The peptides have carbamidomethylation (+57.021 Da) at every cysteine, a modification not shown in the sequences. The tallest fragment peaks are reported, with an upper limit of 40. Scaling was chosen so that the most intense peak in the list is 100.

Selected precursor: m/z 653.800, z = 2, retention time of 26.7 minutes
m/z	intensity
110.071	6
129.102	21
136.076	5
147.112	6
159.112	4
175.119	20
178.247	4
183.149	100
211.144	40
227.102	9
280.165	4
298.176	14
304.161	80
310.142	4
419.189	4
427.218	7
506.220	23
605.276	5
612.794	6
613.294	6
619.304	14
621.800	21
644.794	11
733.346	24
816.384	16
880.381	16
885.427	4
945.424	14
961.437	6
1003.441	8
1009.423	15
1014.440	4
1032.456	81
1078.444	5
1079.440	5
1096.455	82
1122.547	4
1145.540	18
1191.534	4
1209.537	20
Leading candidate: PLSEM(+15.99)NLSDER 99%
Mods: oxidation on M5
Calculated mass: 1305.5871 Da
Bonds covered: 10 of 10
Precursor neutral mass: 1305.585 Da
Labelled peaks:
- 183.149: a2
- 1096.455: y9
- 1032.456: y9-CH4SO
- 304.161: y2
- 211.144: b2
- 733.346: y6
- 506.220: y4
- 621.800: precursor-CH4SO 2+
- 175.119: y1
- 1209.537: y10
- 1145.540: y10-CH4SO
- 816.384: y7-CH4SO
- 880.381: y7
- 1009.423: y8
- 619.304: y5
- 945.424: y8-CH4SO
- 298.176: b3
- 644.794: precursor-H2O 2+
- 1003.441: b9
- 427.218: b4
- 1079.440: y9-H2O isotope
- 1078.444: y9-H2O
- 605.276: y10 2+
- 419.189: y3
- 280.165: b3-H2O
- 1191.534: y10-H2O

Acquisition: Sampled organism(s): Prevotella intermedia ATCC 25611 = DSM 20706. Experimental condition: strain: ATCC 25611. Cleavage enzyme: trypsin. Tandem mass spectra were obtained on Orbitrap Fusion Lumos.